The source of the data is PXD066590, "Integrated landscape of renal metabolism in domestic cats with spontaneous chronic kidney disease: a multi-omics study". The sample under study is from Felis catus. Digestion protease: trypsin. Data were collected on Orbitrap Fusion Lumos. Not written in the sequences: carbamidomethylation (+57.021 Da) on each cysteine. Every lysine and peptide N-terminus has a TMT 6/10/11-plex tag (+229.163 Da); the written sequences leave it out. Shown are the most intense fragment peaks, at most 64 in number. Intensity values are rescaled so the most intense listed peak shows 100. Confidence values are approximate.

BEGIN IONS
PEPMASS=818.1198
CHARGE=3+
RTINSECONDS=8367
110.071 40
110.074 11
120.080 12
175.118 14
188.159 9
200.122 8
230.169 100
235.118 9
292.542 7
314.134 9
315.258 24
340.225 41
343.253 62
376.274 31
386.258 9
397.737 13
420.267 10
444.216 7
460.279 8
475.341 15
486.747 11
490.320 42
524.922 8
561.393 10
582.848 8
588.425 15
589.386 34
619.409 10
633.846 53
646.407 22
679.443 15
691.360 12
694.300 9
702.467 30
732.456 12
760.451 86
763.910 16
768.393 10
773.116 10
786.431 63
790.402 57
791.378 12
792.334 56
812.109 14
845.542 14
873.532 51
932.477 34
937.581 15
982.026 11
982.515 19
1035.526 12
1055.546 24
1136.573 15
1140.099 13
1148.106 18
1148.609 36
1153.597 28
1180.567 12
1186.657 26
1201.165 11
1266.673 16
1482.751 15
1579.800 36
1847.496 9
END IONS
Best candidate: LFVGNLPTDITEEDFKR
Chance of being right: 99%
Chemical formula: C106[13C]8H180N24[15N]2O33 | Mass error: -1.6 ppm | Matched intensity: 62% | Protein: Paraspeckle component 1 (PSPC1, A0ABI7ZLU1) | Location: 82-98 | Measured neutral mass: 2451.338 Da
Fragment annotation: 175.118 [y1], 679.443 [y3], 340.225 [y3^2+], 397.737 [y4^2+], 1153.597 [y7], 1266.673 [y8], 633.846 [y8^2+], 691.360 [y9^2+], 1482.751 [y10], 1579.800 [y11], 790.402 [y11^2+], 932.477 [y14^2+], 982.026 [y15^2+], 1055.546 [y16^2+], 343.253 [b1], 490.320 [b2], 589.386 [b3], 646.407 [b4], 760.451 [b5], 873.532 [b6], 1186.657 [b9], 1035.526 [y6-17], 1136.573 [y7-17], 315.258 [a1], 561.393 [a3], 732.456 [a5], 845.542 [a6], 812.109 [precursor-18^3+], 314.134 [internal-PTD], 120.080 [Imm-F], 230.169 [intact tag]